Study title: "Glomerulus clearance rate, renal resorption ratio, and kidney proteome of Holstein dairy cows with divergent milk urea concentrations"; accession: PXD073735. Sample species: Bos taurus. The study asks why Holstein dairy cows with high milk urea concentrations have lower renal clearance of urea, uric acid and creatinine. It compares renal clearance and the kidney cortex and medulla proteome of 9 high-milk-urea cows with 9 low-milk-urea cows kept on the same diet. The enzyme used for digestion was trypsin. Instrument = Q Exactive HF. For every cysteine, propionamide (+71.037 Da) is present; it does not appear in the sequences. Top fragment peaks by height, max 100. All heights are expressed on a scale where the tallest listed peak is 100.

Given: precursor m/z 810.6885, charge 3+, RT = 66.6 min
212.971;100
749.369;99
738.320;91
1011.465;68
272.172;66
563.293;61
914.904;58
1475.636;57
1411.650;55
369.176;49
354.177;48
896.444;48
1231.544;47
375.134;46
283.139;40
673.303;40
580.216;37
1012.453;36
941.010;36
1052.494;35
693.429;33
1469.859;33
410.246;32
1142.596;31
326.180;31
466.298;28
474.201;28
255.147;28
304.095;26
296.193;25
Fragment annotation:
ion	m/z
y2-NH3	255.15
y2	272.17
internal-QPG	283.14
internal-PGGAA	354.18
b4	474.20
y4	563.29
y11^2+	738.32
y5	749.37
y6	896.44
y16^2+	914.90
y7	1011.47
b11	1052.49
y9	1231.54
y11	1475.64
Proposed peptide: GTWEQPGGAAPM[Oxidation]GYDFWYQPR
Probability correct: 99%
Mods: oxidation on M12 | Elemental formula: C112H148N28O32S | Monoisotopic mass: 2429.0535 Da | Error: -4.0 ppm | Matched intensity: 55% | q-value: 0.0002 | Source protein: Methanethiol oxidase (SELENBP1, Q2KJ32) | Location: 175-195 | Species: Bos taurus